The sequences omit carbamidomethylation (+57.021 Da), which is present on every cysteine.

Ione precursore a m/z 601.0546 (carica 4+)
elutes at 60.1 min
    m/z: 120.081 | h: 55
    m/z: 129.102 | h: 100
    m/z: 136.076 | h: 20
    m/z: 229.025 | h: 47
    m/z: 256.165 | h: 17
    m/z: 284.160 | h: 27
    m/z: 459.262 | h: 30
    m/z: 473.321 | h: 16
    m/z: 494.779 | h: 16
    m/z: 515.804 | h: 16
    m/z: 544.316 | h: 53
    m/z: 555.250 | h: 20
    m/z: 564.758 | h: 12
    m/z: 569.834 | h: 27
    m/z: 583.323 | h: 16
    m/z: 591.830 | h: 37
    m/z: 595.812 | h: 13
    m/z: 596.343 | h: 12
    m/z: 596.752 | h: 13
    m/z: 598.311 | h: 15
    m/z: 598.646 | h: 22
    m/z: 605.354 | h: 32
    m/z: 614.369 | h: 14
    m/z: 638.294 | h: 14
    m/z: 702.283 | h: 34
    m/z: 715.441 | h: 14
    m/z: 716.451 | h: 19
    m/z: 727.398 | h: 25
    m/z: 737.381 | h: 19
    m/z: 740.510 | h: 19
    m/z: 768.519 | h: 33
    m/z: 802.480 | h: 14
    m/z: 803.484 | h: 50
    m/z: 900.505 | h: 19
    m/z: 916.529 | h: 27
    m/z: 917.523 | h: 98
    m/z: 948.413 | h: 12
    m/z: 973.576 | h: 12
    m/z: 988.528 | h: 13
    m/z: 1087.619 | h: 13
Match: KRVIISAPSADAPM[+15.9949]FVM[+15.9949]GVNHE
P(correct): 90%
PTMs: oxidation on M14 and oxidation on M17
Theoretical neutral mass: 2400.1930 Da
Precursor error: -1.5 ppm
Cleavages seen: 6 of 21
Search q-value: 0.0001
Protein match: Glyceraldehyde-3-phosphate dehydrogenase (GAPDH, P04406)
Residues: 117-138
Organism: Homo sapiens
Order not fixed by the main ion series: K1-A7, P8-D11, P13-M14, F15-V16, G18-E22
Fragment matches:
    m/z: 120.081 | h: 55 | label: immonium F
    m/z: 129.102 | h: 100 | label: ?
    m/z: 136.076 | h: 20 | label: ?
    m/z: 229.025 | h: 47 | label: ?
    m/z: 256.165 | h: 17 | label: ?
    m/z: 284.160 | h: 27 | label: ?
    m/z: 459.262 | h: 30 | label: ?
    m/z: 473.321 | h: 16 | label: ?
    m/z: 494.779 | h: 16 | label: ?
    m/z: 515.804 | h: 16 | label: ?
    m/z: 544.316 | h: 53 | label: ?
    m/z: 555.250 | h: 20 | label: y5
    m/z: 564.758 | h: 12 | label: y10-CH4SO^2
    m/z: 569.834 | h: 27 | label: b11^2
    m/z: 583.323 | h: 16 | label: ?
    m/z: 591.830 | h: 37 | label: ?
    m/z: 595.812 | h: 13 | label: ?
    m/z: 596.343 | h: 12 | label: b12-H2O^2
    m/z: 596.752 | h: 13 | label: y10^2
    m/z: 598.311 | h: 15 | label: ?
    m/z: 598.646 | h: 22 | label: ?
    m/z: 605.354 | h: 32 | label: b12^2
    m/z: 614.369 | h: 14 | label: ?
    m/z: 638.294 | h: 14 | label: ?
    m/z: 702.283 | h: 34 | label: y6
    m/z: 715.441 | h: 14 | label: ?
    m/z: 716.451 | h: 19 | label: ?
    m/z: 727.398 | h: 25 | label: b14^2
    m/z: 737.381 | h: 19 | label: ?
    m/z: 740.510 | h: 19 | label: a7
    m/z: 768.519 | h: 33 | label: b7
    m/z: 802.480 | h: 14 | label: ?
    m/z: 803.484 | h: 50 | label: ?
    m/z: 900.505 | h: 19 | label: ?
    m/z: 916.529 | h: 27 | label: ?
    m/z: 917.523 | h: 98 | label: ?
    m/z: 948.413 | h: 12 | label: y8
    m/z: 973.576 | h: 12 | label: ?
    m/z: 988.528 | h: 13 | label: ?
    m/z: 1087.619 | h: 13 | label: ?

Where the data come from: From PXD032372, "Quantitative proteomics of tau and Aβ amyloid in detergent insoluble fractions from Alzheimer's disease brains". The sample was prepared from Homo sapiens. The protease used was Lys-N. Acquisition: HCD on Orbitrap Eclipse.